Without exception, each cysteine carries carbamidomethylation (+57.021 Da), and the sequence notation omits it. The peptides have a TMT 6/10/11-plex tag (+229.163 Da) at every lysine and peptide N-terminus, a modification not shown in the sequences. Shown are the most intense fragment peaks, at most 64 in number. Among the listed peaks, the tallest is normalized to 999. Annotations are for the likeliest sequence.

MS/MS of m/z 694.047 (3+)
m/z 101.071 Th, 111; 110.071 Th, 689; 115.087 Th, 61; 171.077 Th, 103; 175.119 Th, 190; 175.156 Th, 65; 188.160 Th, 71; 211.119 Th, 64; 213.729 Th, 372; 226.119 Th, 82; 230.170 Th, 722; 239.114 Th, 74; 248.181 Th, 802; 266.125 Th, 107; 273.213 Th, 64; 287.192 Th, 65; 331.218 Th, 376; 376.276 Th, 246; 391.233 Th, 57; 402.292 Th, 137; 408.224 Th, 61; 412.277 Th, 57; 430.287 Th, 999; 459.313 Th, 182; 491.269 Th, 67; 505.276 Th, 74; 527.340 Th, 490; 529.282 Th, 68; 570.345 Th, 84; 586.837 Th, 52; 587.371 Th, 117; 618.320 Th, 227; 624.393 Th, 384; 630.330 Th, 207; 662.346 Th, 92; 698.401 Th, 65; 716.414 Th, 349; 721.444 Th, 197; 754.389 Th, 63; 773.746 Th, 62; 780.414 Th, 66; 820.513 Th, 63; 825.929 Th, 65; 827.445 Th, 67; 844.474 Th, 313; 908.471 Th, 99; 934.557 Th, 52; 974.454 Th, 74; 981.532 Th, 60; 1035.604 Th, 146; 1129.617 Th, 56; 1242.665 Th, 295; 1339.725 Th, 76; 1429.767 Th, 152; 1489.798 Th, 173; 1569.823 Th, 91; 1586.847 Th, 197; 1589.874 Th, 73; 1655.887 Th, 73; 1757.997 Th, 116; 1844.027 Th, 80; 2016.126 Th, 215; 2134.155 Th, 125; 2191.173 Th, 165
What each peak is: 376.276 (y1), 780.414 (y4), 908.471 (y5), 825.929 (y12++), 331.218 (b1), 430.287 (b2), 527.340 (b3), 624.393 (b4), 721.444 (b5), 820.513 (b6), 934.557 (b7), 1035.604 (b8), 586.837 (b9++), 1429.767 (b11), 459.313 (y2-CH4SO), 587.371 (y3-CH4SO), 716.414 (y4-CH4SO), 844.474 (y5-CH4SO), 981.532 (y6-CH4SO), 1489.798 (y11-CH4SO), 1586.847 (y12-CH4SO), 412.277 (b2-H2O), 402.292 (a2), 391.233 (internal VPPP), 408.224 (internal PPVN), 505.276 (internal PPPVN), 101.071 (immonium Q), 110.071 (immonium H), 230.170 (tag ion)
Candidate sequences:
#1 TVPPPVNTHQEQM(+15.99)K	99%
Molecular formula: C85[13C]8H152N22[15N]2O27S; Intensity explained: 59%; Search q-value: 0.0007; From protein: Involucrin (IVL, P07476); Protein positions: 22-35; Organism: Homo sapiens; Precursor neutral mass: 2079.119 Da

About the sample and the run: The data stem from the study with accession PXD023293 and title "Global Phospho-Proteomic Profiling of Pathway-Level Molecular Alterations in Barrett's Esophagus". The material is from Homo sapiens. Recorded for this sample: material: esophageal biopsy; multiplexed: Barrett's esophagus, paired adjacent normal and non-Barrett's control biopsies. The digestion used trypsin. Tandem mass spectra were obtained on Q Exactive HF-X. These are deconvoluted peaks, so an ion of higher charge, the precursor included, can appear at its 1+ m/z.